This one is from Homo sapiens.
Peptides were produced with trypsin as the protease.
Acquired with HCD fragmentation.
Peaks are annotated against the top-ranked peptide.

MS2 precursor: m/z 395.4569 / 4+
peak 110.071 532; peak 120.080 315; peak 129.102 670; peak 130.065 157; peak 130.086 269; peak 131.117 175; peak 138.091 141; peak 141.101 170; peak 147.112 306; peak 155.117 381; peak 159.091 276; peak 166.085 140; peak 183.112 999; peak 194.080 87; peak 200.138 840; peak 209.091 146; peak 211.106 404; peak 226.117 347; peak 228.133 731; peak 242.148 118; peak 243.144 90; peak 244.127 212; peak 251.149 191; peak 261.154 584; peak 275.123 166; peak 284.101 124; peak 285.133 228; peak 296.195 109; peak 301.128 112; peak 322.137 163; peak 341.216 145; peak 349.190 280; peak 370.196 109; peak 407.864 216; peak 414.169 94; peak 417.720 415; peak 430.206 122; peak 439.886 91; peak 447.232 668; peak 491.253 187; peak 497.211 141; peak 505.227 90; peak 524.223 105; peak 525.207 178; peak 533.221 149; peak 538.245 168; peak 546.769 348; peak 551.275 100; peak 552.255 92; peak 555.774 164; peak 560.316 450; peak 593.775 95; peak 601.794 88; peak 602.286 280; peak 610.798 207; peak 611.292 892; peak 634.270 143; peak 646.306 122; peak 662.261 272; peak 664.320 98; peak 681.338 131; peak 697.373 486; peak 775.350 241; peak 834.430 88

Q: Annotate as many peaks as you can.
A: 147.112 = y1 +K | 261.154 = y2 +N | 447.232 = y3 +W | 560.316 = y4 +L | 697.373 = y5 +H | 349.190 = y5^2 | 834.430 = y6 +H | 417.720 = y6^2 | 491.253 = y7^2 +F | 555.774 = y8^2 +E | 228.133 = b2 +LN | 341.216 = b3 +L | 129.102 = y1-H2O | 130.086 = y1-NH3 | 243.144 = y2-H2O | 244.127 = y2-NH3 | 430.206 = y3-NH3 | 546.769 = y8-H2O^2 | 610.798 = y9-H2O^2 | 611.292 = y9-NH3^2 | 211.106 = b2-NH3 | 200.138 = a2 | 242.148 = LQ internal | 251.149 = HL internal | 275.123 = HH internal | 285.133 = FH internal | 301.128 = WN internal | 110.071 = immonium H | 120.080 = immonium F | 159.091 = immonium W

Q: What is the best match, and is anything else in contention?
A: LNLQEFHHLWNK
Reliability: confident, 99%